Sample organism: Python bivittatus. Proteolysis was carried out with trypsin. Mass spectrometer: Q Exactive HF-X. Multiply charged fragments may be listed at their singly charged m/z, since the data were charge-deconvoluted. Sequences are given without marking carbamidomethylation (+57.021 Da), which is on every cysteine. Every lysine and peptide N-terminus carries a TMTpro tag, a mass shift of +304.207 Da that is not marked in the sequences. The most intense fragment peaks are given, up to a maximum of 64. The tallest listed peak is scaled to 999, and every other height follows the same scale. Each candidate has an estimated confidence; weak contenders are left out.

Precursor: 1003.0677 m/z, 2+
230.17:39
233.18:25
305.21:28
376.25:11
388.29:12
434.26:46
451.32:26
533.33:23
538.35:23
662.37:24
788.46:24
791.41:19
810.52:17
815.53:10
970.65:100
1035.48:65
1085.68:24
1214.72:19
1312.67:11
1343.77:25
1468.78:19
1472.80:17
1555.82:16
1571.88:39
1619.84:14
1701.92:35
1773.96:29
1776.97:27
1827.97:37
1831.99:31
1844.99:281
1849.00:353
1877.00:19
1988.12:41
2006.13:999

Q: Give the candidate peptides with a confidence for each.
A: EVEEEDKSK
Certainty: 99%

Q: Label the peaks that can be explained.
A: {"305.21": "intact tag", "434.26": "b1", "451.32": "y1", "533.33": "b2", "538.35": "y2", "662.37": "b3", "791.41": "b4", "970.65": "y3", "1035.48": "b6", "1085.68": "y4", "1214.72": "y5", "1343.77": "y6", "1472.80": "y7", "1571.88": "y8"}

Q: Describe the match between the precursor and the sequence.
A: Error in ppm: +0.6 (calculated m/z 1003.0671).

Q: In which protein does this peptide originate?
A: Hypoxia up-regulated protein 1 (HYOU1, A0A9F2RAI7), residues 414 to 422.

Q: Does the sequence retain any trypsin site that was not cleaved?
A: 1, namely after K7.

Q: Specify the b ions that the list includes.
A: b1, b2, b3, b4 and b6.